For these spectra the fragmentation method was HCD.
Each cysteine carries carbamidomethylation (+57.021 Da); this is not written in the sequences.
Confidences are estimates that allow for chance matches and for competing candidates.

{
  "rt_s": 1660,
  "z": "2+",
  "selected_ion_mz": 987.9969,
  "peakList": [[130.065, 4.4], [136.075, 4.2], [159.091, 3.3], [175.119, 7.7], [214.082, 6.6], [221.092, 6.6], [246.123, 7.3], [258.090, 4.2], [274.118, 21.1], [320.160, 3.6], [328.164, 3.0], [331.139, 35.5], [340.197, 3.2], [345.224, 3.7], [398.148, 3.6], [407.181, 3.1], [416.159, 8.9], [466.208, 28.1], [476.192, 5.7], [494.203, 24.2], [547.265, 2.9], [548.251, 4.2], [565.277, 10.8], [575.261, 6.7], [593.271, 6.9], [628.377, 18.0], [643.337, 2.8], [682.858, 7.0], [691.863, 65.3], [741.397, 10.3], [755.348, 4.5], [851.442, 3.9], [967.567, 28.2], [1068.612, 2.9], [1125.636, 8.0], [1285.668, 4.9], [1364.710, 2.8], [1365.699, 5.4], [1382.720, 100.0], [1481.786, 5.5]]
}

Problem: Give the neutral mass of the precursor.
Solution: Multiplying (m/z − 1.00728) by 2 gives a neutral mass of 1973.979 Da.

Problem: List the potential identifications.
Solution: SWGYVPCGTPNKPSVAVR
Chance of being right: 0.99

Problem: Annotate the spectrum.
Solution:
y1 175.119
y3 345.224
y6 628.377
y9 967.567
y10 1068.612
y11 1125.636
y12 1285.668
y12(2+) 643.337
y13 1382.720
y13(2+) 691.863
y14 1481.786
y14(2+) 741.397
y16(2+) 851.442
b2 274.118
b3 331.139
b4 494.203
b5 593.271
y13-18 1364.710
y13-17 1365.699
y13-18(2+) 682.858
b4-18 476.192
b5-18 575.261
a2 246.123
a4 466.208
a5 565.277
int. GY 221.092
int. PC 258.090
int. GYV 320.160
int. PNK 340.197
int. PCGT 416.159
Y immonium 136.075
W immonium 159.091